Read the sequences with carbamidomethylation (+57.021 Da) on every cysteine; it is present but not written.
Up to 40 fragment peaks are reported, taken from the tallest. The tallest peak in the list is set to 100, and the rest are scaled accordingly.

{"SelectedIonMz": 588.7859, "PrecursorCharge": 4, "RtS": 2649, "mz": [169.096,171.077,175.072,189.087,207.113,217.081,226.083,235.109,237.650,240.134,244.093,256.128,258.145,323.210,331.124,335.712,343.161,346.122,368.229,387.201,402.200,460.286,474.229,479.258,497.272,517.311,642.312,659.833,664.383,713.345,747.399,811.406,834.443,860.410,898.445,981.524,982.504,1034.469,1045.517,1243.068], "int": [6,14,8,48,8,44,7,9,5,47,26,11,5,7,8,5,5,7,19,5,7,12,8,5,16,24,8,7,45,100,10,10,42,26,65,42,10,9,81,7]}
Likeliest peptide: SEEKPAAFSSSSVFSM[Oxidation]FGGGAKK
Posterior probability: 0.99
Chemical formula: C103H158N26O35S
Cleavages seen: 13 of 22
Source protein: RanBD1 domain-containing protein (SMACR_01879, A0A8S8ZYP0)
Residues: 25-47
Neutral mass: 2351.114 Da
Fragment matches: 169.096: internal PA; 175.072: internal SS; 189.087: a2+; 207.113: internal FS-CO; 217.081: b2+; 235.109: internal FS; 240.134: internal PAA; 258.145: internal EK; 346.122: b3+; 368.229: internal KPAA; 387.201: internal PAAF; 460.286: y5+; 474.229: b9++; 517.311: y6+; 642.312: b6+; 659.833: y13++; 664.383: y7+; 713.345: b7+; 811.406: y8+; 834.443: y9-CH4SO+; 860.410: b8+; 898.445: y9+; 1034.469: b10+; 1045.517: y10+

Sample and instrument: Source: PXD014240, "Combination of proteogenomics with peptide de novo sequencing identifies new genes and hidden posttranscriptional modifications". This sample is of Sordaria macrospora origin. Sample conditions: strain: R19027 (wild type); genotype: wild type; genome: PRJNA391581; material: mycelium; time: 7 days; medium: BMM liquid medium; method: trypsin digestion, pH 8. The protease used was trypsin.